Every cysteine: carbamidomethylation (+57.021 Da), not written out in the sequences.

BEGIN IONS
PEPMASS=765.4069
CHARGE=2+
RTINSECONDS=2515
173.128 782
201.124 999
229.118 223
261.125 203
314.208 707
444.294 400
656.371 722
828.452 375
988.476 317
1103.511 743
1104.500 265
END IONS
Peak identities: 444.294: y4 | 656.371: y6 | 828.452: y8 | 988.476: y9 | 1103.511: y10 | 201.124: b2 | 314.208: b3 | 173.128: a2 | 229.118: int LD
First choice: SILLDCATPDAVVR
Confidence: very strong
Other contenders: none
Elemental formula: C65H112N18O22S
Mass error: +4.8 ppm
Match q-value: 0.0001
Protein: E3 ubiquitin-protein ligase RNF213 (Rnf213, E9Q555)
Protein positions: 3215-3228
Observed mass: 1528.799 Da
Order not shown by the fragments: S1-I2, A7-T8, P9-D10, A11-R14

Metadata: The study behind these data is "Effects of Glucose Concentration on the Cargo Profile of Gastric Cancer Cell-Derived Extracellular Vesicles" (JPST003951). Species sampled: Mus musculus. The sample: strain: GAN-KP gastric cancer cells; material: extracellular vesicles from conditioned medium. Proteolysis: trypsin. Acquisition was done on Q Exactive.